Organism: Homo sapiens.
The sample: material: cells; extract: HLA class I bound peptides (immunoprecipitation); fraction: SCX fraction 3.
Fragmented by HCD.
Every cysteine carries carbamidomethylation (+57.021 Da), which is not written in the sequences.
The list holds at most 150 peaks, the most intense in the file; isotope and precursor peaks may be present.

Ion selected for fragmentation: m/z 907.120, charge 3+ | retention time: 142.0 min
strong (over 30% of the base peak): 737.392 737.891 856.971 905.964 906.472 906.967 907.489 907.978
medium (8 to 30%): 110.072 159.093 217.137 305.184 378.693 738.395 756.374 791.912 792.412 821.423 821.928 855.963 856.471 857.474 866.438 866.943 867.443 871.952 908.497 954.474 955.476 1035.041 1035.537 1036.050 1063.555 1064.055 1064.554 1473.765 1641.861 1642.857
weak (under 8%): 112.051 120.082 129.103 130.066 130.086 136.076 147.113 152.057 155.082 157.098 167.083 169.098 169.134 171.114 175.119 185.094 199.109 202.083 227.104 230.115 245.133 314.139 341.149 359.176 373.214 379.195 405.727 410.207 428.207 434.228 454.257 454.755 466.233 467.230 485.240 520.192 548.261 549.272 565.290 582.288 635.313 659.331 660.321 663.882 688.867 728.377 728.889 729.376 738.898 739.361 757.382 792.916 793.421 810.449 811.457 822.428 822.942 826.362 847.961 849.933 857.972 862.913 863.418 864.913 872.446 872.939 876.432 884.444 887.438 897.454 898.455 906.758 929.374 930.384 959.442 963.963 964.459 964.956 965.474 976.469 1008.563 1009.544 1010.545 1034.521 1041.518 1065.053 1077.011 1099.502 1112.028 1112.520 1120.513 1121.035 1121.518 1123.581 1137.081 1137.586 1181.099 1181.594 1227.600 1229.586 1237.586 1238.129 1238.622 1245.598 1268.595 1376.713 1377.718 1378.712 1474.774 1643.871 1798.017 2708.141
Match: IMNSFGPSAATPAPPGVDTPPPSRPEK isolated at M+1 (very likely); IMN(+0.98)SFGPSAATPAPPGVDTPPPSRPEK (long shot)
The 1 Da shift has two readings: isotope or deamidation.
Modified residues: none; Bonds covered: 15 of 26; Neutral mass: 2718.338 Da (M+1 peak); Order not shown by the fragments: I1-M2, P7-A10, P12-A13, P15-V17, P21-R24, P25-E26
Ion assignments, taking the likeliest candidate: {"120.082": "immonium F", "129.103": "y1-H2O", "130.066": "y2-NH3^2", "130.086": "y1-NH3", "147.113": "y1", "217.137": "a2", "230.115": "internal-SAA", "245.133": "b2", "359.176": "b3", "373.214": "y3", "405.727": "y7^2", "454.257": "y8^2", "454.755": "y8^2 13C", "466.233": "internal-PPGVD", "688.867": "y13^2", "728.377": "y14-H2O^2", "728.889": "y14-NH3^2", "737.392": "y14^2", "737.891": "y14^2 13C", "738.395": "y14^2 13C2", "738.898": "y14^2 13C3", "810.449": "y7", "811.457": "y7 13C", "821.423": "y16^2", "821.928": "y16^2 13C", "822.428": "y16^2 13C2", "871.952": "y17^2", "872.446": "y17^2 13C", "959.442": "b10-NH3", "976.469": "b10", "1008.563": "y9", "1035.041": "y21^2", "1035.537": "y21^2 13C", "1063.555": "y22^2", "1064.055": "y22^2 13C", "1064.554": "y22^2 13C2", "1065.053": "y22^2 13C3", "1123.581": "y10", "1137.081": "y23^2", "1137.586": "y23^2 13C", "1227.600": "b13-H2O", "1245.598": "b13", "1376.713": "y13", "1377.718": "y13 13C", "1378.712": "y13 13C2", "1473.765": "y14", "1474.774": "y14 13C", "1641.861": "y16", "1642.857": "y16 13C", "1643.871": "y16 13C2"}